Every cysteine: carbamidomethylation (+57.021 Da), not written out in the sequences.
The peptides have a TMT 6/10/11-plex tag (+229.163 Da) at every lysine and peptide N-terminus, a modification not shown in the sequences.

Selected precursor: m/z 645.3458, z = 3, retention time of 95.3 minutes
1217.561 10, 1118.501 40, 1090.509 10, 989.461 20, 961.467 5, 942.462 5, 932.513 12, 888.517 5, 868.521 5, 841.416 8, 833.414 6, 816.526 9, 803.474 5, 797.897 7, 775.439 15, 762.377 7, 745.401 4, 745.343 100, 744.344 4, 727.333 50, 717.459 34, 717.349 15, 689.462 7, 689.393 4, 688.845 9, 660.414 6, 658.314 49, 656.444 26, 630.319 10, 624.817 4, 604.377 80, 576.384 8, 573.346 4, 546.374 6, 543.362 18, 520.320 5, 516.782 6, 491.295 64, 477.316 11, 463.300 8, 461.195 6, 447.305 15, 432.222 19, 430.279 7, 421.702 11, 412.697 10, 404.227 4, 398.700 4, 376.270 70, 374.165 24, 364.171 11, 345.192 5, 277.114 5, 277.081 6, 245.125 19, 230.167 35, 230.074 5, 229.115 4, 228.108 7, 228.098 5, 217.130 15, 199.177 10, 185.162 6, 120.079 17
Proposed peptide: DSPESPFEVIIDK
Estimated probability: 99%
Modified residues: only the fixed ones
Theoretical neutral mass: 1933.0450 Da
Error: -15.2 ppm
Intensity explained: 70%
Backbone bonds with an ion: 10 of 12
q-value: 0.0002
Source protein: Reticulon-3 (Rtn3, Q9ES97)
Protein positions: 229-241
Precursor neutral mass: 1933.016 Da
Order taken from the database: P3-E4, P6-F7
Fragment annotation: 120.079: imm. F; 217.130: internal PF-CO; 229.115: internal EV; 230.167: cleaved tag; 245.125: internal PF; 277.114: internal FE; 345.192: b1; 374.165: internal PFE; 376.270: y1; 404.227: a2; 432.222: b2; 461.195: internal ESPF; 491.295: y2; 604.377: y3; 630.319: a4; 658.314: b4; 717.349: a5; 717.459: y4; 727.333: b5-H2O; 745.343: b5; 816.526: y5; 961.467: a7; 989.461: b7; 1090.509: a8; 1118.501: b8; 1217.561: b9

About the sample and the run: Species sampled: Mus musculus. Conditions of this sample: run type: fraction series; material: striatum; mixed conditions: vehicle + L-dopa and sitagliptin + L-dopa; fraction: fraction 11. enzyme=trypsin. Mass spectrometer: Orbitrap Exploris 240. Fragmentation method: HCD.